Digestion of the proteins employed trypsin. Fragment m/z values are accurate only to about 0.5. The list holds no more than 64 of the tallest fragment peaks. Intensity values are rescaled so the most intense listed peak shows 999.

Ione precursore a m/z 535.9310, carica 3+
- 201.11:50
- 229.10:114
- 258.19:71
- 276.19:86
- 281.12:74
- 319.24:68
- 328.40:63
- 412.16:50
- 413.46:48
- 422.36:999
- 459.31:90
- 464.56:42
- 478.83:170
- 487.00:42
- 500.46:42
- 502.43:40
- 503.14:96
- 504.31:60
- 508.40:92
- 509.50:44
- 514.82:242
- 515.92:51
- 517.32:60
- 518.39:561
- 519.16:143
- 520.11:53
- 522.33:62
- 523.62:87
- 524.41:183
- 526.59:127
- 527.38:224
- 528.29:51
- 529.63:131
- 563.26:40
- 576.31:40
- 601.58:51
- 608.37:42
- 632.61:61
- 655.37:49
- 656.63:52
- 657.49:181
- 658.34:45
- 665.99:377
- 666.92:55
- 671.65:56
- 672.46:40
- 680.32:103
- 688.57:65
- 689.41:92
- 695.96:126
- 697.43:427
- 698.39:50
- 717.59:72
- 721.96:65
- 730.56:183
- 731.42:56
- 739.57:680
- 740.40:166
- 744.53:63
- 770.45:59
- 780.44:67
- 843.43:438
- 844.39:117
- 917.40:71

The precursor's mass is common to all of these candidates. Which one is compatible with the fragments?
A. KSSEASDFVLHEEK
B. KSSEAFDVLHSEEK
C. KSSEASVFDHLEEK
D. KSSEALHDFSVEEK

C fits best. b and y ions matched in the spectrum: 10 for A, 8 for B, 15 for C and 9 for D.

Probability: 99%
Fragment ions: [(276.19, "y2 +EK"), (518.39, "y4 +LE"), (655.37, "y5 +H"), (770.45, "y6 +D"), (917.40, "y7 +F"), (459.31, "y7 2+"), (695.96, "y12 2+"), (739.57, "y13 2+ +S"), (503.14, "b5"), (689.41, "b7 +SV"), (601.58, "b11 2+"), (665.99, "b12 2+ +E"), (258.19, "y2-H2O"), (730.56, "b13 2+ or y13-H2O 2+")]